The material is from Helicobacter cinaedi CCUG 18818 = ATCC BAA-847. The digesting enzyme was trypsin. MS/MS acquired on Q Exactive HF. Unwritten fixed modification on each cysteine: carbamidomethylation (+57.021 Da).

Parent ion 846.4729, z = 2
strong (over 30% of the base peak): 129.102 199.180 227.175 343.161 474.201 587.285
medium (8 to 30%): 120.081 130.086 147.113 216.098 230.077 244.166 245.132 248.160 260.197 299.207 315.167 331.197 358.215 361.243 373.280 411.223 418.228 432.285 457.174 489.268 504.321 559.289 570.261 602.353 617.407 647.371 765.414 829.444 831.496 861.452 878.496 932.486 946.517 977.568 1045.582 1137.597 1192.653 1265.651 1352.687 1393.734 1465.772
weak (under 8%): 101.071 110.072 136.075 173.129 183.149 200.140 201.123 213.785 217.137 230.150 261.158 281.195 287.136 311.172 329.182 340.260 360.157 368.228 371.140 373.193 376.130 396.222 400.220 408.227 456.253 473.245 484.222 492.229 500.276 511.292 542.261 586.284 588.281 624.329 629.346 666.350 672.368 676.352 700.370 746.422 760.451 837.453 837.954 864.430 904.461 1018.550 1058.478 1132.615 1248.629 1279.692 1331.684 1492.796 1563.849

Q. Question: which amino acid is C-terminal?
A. Lysine (K).

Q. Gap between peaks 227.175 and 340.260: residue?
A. The residue mass of leucine or isoleucine (L/I) is 113.084, which matches the gap of 113.085.

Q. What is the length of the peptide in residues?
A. Residues: 15.

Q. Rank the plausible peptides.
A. IILSQCVIYLASSPK
Match confidence: 0.99
Lower-ranked matches: none close

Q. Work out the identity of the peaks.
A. y1 = 147.11; y2 = 244.17; y3 = 331.20; y4 = 418.23; y5 = 489.27; y6 = 602.35; y7 = 765.41; y8 = 878.50; y9 = 977.57; y10 = 1137.60; y11 = 1265.65; y12 = 1352.69; y13 = 1465.77; b2 = 227.18; b3 = 340.26; y1-18 = 129.10; y1-17 = 130.09; y4-18 = 400.22; y11-17 = 1248.63; y11-18(2+) = 624.33; a2 = 199.18; prec-17(2+) = 837.95; internal LSQ-18 = 311.17; internal LSQ = 329.18; internal ASSP = 343.16; internal CVI = 373.19; internal SQC = 376.13; Imm-Q = 101.07; Imm-Y = 136.08

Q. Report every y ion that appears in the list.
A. y1, y2, y3, y4, y5, y6, y7, y8, y9, y10, y11, y12 and y13.

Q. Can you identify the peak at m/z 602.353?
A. The ion at m/z 602.353 is y6, corresponding to the last 6 residues (LASSPK), charge 1+.